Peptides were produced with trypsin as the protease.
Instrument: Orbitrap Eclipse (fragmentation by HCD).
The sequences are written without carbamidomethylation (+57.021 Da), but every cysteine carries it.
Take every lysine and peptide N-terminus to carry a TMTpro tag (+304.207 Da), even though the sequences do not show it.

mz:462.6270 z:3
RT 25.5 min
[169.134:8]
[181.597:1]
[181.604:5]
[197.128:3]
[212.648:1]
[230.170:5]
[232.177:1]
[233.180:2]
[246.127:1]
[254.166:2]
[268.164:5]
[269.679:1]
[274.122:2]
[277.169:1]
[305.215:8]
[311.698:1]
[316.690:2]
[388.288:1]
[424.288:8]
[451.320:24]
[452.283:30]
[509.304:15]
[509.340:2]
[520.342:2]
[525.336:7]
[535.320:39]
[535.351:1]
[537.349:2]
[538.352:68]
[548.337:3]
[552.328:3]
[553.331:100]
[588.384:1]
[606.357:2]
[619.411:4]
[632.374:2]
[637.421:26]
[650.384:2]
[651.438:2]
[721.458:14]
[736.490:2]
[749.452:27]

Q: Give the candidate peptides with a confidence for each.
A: FTPVVSK - 98%

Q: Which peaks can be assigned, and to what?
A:
b2	553.331
y2	538.352
b2-18	535.320
b1	452.283
b4	749.452
y3	637.421
y1	451.320
a4	721.458
cleaved tag	305.215
a1	424.288
int PV-28	169.134
a2	525.336
y3-18	619.411
int PV	197.128
y2-18	520.342
b3	650.384
y4	736.490
b3-18	632.374
y2^2	269.679

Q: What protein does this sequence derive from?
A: Zyxin (Zyx, Q62523), residues 264 to 270.

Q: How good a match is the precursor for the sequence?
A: Error in ppm: +1.2 (calculated m/z 462.6265).

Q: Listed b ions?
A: b1, b2, b3 and b4.

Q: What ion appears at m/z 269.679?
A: Ion y2^2 is the peak at m/z 269.679: the last 2 residues (SK), charge 2+.